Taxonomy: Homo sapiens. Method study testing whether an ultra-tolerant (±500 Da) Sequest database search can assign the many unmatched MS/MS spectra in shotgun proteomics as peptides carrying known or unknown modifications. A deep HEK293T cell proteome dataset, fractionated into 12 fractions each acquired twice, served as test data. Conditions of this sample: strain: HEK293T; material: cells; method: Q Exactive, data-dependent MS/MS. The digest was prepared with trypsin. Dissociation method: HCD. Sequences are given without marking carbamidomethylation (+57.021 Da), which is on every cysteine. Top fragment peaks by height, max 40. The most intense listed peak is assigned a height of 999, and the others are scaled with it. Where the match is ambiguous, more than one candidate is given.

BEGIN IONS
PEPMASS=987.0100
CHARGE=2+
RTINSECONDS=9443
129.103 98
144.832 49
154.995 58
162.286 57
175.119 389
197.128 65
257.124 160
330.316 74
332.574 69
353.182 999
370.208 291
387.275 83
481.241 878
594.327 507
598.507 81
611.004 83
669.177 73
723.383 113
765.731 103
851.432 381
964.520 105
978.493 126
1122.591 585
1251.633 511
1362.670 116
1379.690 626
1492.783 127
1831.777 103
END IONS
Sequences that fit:
1. [Gln->pyro-Glu]-QLQQLQEGTLQEYQKR (confidence 0.99)
Calculated monoisotopic mass: 1972.0014 Da | Explained intensity: 87% | Cleavages seen: 10 of 15 | Protein: Sin3 histone deacetylase corepressor complex component SDS3 (SUDS3, Q9H7L9) | Location: 83-98 | Observed mass: 1972.005 Da
Fragment ions: 175.12 y1 | 197.13 a2 | 257.12 int QQ | 353.18 b3 | 370.21 int LQQ | 481.24 b4 | 594.33 b5 | 723.38 y5 | 851.43 b7 | 964.52 y7 | 978.49 prec-17^2+ | 1122.59 b10 | 1251.63 y10 | 1362.67 b12-17 | 1379.69 b12 | 1492.78 y12